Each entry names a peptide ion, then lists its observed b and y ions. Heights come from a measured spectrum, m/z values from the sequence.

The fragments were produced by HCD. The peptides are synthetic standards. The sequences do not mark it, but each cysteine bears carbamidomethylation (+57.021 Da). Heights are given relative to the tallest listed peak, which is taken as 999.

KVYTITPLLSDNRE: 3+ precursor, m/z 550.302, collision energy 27
148.060 183 y1
304.162 18 y2
310.635 62 y5^2+
353.710 70 b6^2+
367.177 104 y6^2+
402.237 85 b7^2+
418.204 193 y3
458.779 37 b8^2+
472.246 485 y8^2+
492.282 50 b4
515.321 21 b9^2+
522.770 76 y9^2+
533.231 198 y4
558.837 19 b10^2+
605.366 187 b5
620.263 999 y5
706.413 432 b6
733.348 674 y6
803.466 22 b7
846.432 108 y7
916.550 430 b8
943.484 190 y8
1029.634 28 b9

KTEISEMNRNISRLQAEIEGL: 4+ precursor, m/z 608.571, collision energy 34
132.102 829 y1
189.123 999 y2
230.150 52 b2
318.166 32 y3
359.193 27 b3
545.271 7 b9^2+
559.309 7 b5
600.984 20 b15^3+
602.293 12 b10^2+
624.663 41 b16^3+
624.991 37 y16^3+
667.678 418 b17^3+
748.386 196 b19^3+
767.394 143 b20^3+
768.393 45 y20^3+
872.462 35 y15^2+
936.983 120 y16^2+
1001.013 193 b17^2+
1037.042 36 y18^2+
1057.555 42 b18^2+

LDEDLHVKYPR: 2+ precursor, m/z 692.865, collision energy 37
175.119 816 y1
229.118 400 b2
272.172 519 y2
358.161 114 b3
400.232 432 y6^2+
435.235 516 y3
473.188 208 b4
563.330 928 y4
578.809 136 y9^2+
636.323 167 y10^2+
662.398 999 y5
723.331 193 b6
799.457 637 y6
912.541 169 y7
1271.638 104 y10